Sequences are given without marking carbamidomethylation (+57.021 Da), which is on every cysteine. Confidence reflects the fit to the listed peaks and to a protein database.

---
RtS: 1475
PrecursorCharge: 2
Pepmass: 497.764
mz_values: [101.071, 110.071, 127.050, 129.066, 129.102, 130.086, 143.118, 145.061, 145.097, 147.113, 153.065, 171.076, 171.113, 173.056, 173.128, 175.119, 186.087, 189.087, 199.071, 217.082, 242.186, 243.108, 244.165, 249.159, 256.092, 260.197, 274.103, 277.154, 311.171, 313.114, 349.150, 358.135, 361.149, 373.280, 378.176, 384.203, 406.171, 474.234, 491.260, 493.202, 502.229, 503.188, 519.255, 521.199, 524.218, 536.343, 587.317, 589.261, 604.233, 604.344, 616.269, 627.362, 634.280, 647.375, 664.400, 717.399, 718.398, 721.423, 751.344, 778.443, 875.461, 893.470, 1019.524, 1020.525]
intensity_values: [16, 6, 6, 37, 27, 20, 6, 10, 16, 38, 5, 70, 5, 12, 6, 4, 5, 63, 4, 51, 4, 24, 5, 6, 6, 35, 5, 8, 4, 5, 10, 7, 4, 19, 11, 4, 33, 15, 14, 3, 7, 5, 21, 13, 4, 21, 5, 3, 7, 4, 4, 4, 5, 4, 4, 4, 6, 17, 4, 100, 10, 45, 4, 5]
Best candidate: TDGGQYILK (almost certain, 99%)
Modified residues: none
Chemical formula: C44H71N11O15
Explained intensity: 66%
Bonds covered: 8 of 8
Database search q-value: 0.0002
Protein match: Titin (TTN, Q8WZ42)
Location: 25701-25709
Species: Homo sapiens
Peak labels: immonium Q (101.071) | y(1)-H2O (129.102) | y(1)-NH3 (130.086) | internal DG-CO (145.061) | y(1) (147.113) | internal DG (173.056) | internal GQ (186.087) | a(2) (189.087) | b(2)-H2O (199.071) | b(2) (217.082) | y(2)-H2O (242.186) | internal GGQ (243.108) | internal YI-CO (249.159) | b(3)-H2O (256.092) | y(2) (260.197) | b(3) (274.103) | internal YI (277.154) | b(4)-H2O (313.114) | internal GQY (349.150) | internal DGGQ (358.135) | y(3) (373.280) | internal GGQY (406.171) | y(4) (536.343) | b(6)-H2O (604.233) | y(5)-NH3 (647.375) | y(5) (664.400) | y(6) (721.423) | y(7) (778.443) | y(8)-H2O (875.461) | y(8) (893.470)

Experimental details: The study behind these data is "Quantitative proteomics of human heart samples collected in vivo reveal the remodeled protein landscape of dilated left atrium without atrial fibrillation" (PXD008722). Species sampled: Homo sapiens. Conditions of this sample: material: right atrium biopsy; clinical group: mitral valve regurgitation; fraction: 11. Proteins were proteolysed with trypsin. The instrument in this experiment was Q Exactive; ions were fragmented by HCD.